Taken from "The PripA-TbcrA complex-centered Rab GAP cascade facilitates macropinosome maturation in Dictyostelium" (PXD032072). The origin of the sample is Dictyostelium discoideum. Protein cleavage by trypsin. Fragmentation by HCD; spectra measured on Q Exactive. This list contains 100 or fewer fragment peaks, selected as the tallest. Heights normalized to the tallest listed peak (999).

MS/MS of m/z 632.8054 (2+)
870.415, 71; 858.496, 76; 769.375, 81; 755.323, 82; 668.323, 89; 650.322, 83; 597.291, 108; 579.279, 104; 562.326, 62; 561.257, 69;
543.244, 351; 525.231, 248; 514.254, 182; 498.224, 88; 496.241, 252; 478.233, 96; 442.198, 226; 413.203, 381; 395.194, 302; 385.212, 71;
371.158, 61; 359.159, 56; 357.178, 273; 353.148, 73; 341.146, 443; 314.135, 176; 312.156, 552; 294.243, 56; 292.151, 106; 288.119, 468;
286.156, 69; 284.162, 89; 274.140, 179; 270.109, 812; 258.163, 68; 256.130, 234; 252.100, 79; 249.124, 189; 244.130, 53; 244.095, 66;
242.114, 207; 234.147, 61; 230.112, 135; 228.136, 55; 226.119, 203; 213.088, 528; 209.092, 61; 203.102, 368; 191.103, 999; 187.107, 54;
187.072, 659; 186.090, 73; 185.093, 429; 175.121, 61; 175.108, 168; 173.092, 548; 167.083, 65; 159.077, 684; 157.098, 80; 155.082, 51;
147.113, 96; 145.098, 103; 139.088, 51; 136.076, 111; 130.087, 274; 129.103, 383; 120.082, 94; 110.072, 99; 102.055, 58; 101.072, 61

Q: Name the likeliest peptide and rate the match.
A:
* DATATTPDVTTTA (99%)

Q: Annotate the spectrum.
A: 159.077 = a2, 173.092 = y2-H2O, 175.108 = internal-TT-CO, 185.093 = internal-PD-CO, 187.072 = b2, 191.103 = y2, 203.102 = internal-TT, 213.088 = internal-PD, 226.119 = internal-ATA-H2O, 244.130 = internal-ATA, 270.109 = b3-H2O, 274.140 = y3-H2O, 288.119 = b3, 292.151 = y3, 312.156 = internal-PDV, 314.135 = internal-TPD, 341.146 = b4-H2O, 359.159 = b4, 413.203 = internal-TPDV, 442.198 = b5-H2O, 514.254 = internal-PDVTT, 543.244 = b6-H2O, 561.257 = b6, 755.323 = b8-H2O

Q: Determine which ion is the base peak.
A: m/z 191.103 is assigned as y2, that is, the last 2 residues (TA), charge 1+.

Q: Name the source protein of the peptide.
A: RNA-binding region RNP-1 domain-containing protein (DDB_G0284167, Q54Q30), residues 281 to 293.

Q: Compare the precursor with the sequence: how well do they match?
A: The theoretical value, m/z 632.7988, yields a relative error of +10.4 ppm.

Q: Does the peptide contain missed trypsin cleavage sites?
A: Missed sites: 0.